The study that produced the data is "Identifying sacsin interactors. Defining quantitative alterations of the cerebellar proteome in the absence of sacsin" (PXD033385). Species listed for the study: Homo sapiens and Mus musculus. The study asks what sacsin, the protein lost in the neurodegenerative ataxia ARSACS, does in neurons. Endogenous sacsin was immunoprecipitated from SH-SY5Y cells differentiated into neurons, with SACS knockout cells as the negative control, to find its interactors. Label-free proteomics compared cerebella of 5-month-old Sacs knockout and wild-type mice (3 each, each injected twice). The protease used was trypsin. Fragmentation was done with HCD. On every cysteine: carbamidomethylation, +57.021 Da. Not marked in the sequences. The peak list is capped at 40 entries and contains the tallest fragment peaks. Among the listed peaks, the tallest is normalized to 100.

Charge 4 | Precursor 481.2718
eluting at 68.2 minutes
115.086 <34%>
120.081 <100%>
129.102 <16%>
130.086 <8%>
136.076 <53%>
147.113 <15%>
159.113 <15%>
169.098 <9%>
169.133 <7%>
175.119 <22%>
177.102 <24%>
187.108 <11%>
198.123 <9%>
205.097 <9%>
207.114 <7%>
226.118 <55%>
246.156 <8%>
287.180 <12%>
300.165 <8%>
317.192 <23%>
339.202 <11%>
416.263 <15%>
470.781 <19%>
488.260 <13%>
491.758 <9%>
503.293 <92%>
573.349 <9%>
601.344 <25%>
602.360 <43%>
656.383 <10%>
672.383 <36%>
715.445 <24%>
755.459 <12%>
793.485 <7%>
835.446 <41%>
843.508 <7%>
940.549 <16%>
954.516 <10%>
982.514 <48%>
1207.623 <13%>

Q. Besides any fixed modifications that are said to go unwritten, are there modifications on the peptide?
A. None to report.

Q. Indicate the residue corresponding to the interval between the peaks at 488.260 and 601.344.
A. The step is 113.084; leucine or isoleucine (L/I) has residue mass 113.084 and matches it.

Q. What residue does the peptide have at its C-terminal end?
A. Arginine, i.e. R.

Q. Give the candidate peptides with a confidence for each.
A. FRPSIAYFPQIVSVAAR (very high, 99%)

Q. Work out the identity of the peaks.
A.
* 120.081 = immonium F
* 503.293 = y5
* 226.118 = int(PQ)
* 136.076 = immonium Y
* 982.514 = b8
* 602.360 = y6
* 835.446 = b7
* 672.383 = b6
* 601.344 = b5
* 715.445 = y7
* 317.192 = y3
* 175.119 = y1
* 470.781 = y9(2+)
* 940.549 = y9
* 159.113 = int(VS-CO)
* 416.263 = y4
* 488.260 = b4
* 1207.623 = b10
* 187.108 = int(VS)
* 339.202 = int(PQI)
* 954.516 = a8
* 573.349 = a5
* 491.758 = b8(2+)
* 198.123 = int(PQ-CO)
* 169.098 = int(VS-H2O)
* 246.156 = y2
* 300.165 = y3-NH3
* 843.508 = y8

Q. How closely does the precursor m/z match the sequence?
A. The calculated value is m/z 481.2716, and the resulting error is +0.4 ppm.